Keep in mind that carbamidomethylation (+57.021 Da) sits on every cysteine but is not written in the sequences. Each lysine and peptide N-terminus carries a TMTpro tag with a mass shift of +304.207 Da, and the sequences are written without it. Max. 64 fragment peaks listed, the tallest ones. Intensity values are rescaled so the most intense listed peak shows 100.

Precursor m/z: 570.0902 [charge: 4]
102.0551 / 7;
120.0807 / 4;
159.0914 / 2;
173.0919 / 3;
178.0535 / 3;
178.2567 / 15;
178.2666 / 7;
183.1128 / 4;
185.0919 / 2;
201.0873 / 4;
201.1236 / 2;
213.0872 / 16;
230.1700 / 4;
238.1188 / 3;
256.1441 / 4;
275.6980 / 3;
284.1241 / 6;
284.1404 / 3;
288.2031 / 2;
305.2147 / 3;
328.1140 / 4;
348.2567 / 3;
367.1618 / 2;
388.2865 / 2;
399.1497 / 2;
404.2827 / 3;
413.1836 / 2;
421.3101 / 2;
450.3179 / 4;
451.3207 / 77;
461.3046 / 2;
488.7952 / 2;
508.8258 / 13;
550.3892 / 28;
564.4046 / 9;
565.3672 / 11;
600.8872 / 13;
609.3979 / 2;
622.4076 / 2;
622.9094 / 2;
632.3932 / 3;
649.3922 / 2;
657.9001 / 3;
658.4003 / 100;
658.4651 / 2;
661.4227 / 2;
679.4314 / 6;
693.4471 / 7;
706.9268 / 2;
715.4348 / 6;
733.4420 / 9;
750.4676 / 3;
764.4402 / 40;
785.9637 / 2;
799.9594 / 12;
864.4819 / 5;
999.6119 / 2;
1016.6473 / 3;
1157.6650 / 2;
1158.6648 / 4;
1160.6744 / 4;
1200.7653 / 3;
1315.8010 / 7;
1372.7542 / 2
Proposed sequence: IRLTVELADPDAEVK
Estimated probability: 0.99
PTMs: only the fixed ones; Molecular formula: C89[13C]14H175N21[15N]4O31; Monoisotopic mass: 2276.3237 Da; Error: +3.5 ppm; Matched intensity: 77%; Bonds covered: 9 of 14; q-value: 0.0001; Protein: Myosin-binding protein C, cardiac-type (Mybpc3, O70468); Order not shown by the fragments: I1-E6
Peak annotations:
102.0551 / 7 = imm. E;
120.0807 / 4 = n/a;
159.0914 / 2 = n/a;
173.0919 / 3 = internal-AE-28;
178.0535 / 3 = n/a;
178.2567 / 15 = n/a;
178.2666 / 7 = n/a;
183.1128 / 4 = internal-TV-18;
185.0919 / 2 = internal-DP-28;
201.0873 / 4 = internal-AE;
201.1236 / 2 = internal-TV;
213.0872 / 16 = internal-DP;
230.1700 / 4 = n/a;
238.1188 / 3 = n/a;
256.1441 / 4 = n/a;
275.6980 / 3 = y2^2;
284.1241 / 6 = internal-ADP;
284.1404 / 3 = n/a;
288.2031 / 2 = n/a;
305.2147 / 3 = tag ion;
328.1140 / 4 = internal-DPD;
348.2567 / 3 = n/a;
367.1618 / 2 = n/a;
388.2865 / 2 = n/a;
399.1497 / 2 = internal-ADPD;
404.2827 / 3 = n/a;
413.1836 / 2 = n/a;
421.3101 / 2 = n/a;
450.3179 / 4 = n/a;
451.3207 / 77 = y1;
461.3046 / 2 = n/a;
488.7952 / 2 = n/a;
508.8258 / 13 = b6^2;
550.3892 / 28 = y2;
564.4046 / 9 = n/a;
565.3672 / 11 = b7^2;
600.8872 / 13 = b8^2;
609.3979 / 2 = n/a;
622.4076 / 2 = n/a;
622.9094 / 2 = n/a;
632.3932 / 3 = n/a;
649.3922 / 2 = b9-18^2;
657.9001 / 3 = n/a;
658.4003 / 100 = b9^2;
658.4651 / 2 = n/a;
661.4227 / 2 = y3-18;
679.4314 / 6 = y3;
693.4471 / 7 = n/a;
706.9268 / 2 = b10^2;
715.4348 / 6 = n/a;
733.4420 / 9 = y4-17;
750.4676 / 3 = y4;
764.4402 / 40 = b11^2;
785.9637 / 2 = n/a;
799.9594 / 12 = b12^2;
864.4819 / 5 = b13^2;
999.6119 / 2 = b6-17;
1016.6473 / 3 = b6;
1157.6650 / 2 = n/a;
1158.6648 / 4 = n/a;
1160.6744 / 4 = n/a;
1200.7653 / 3 = b8;
1315.8010 / 7 = b9;
1372.7542 / 2 = n/a

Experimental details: In terms of species, the sample is from Mus musculus. The sample: material: heart. Proteolytic enzyme: trypsin. Mass spectrometer: Orbitrap Fusion Lumos. Fragmentation method: HCD.